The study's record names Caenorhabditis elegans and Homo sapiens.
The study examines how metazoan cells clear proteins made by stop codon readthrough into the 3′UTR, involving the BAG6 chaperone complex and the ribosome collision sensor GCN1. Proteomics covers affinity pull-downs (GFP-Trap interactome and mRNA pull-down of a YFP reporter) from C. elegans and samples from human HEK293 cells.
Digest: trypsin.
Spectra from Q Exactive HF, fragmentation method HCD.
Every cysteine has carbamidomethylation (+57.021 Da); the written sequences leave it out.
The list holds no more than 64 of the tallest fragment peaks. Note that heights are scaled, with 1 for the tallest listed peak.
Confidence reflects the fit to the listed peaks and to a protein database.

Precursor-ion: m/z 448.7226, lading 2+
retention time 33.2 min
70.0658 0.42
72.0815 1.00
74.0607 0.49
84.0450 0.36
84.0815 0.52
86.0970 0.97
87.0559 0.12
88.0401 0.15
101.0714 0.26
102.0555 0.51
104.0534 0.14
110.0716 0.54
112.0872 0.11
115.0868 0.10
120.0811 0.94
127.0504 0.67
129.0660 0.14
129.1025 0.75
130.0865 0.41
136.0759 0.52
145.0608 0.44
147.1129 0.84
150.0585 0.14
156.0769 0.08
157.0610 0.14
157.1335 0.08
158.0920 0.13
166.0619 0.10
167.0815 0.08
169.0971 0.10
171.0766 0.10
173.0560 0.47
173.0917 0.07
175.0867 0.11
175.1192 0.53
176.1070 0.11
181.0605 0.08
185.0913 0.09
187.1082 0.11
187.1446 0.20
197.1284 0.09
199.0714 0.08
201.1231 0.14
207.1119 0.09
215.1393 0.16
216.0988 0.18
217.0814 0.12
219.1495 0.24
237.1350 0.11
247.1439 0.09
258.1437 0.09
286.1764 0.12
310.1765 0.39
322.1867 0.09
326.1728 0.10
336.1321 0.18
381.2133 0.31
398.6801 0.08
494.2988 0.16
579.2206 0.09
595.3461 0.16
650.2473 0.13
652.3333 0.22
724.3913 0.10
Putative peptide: GDETLAYK (0.99)
Modified residues: none; Chemical formula: C39H61N9O15; Mass error: +2.2 ppm; Intensity explained: 46%; Cleavages seen: 6 of 7; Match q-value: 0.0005
Fragment ions:
- T immonium, 74.06
- E-18 immonium, 84.05
- K-17 immonium, 84.08
- L/I immonium, 86.10
- D immonium, 88.04
- E immonium, 102.06
- y1-18, 129.10
- y1-17, 130.09
- Y immonium, 136.08
- a2, 145.06
- y1, 147.11
- b2, 173.06
- int(TLA), 286.18
- y2, 310.18
- y3, 381.21
- y4, 494.30
- y5, 595.35
- y6, 724.39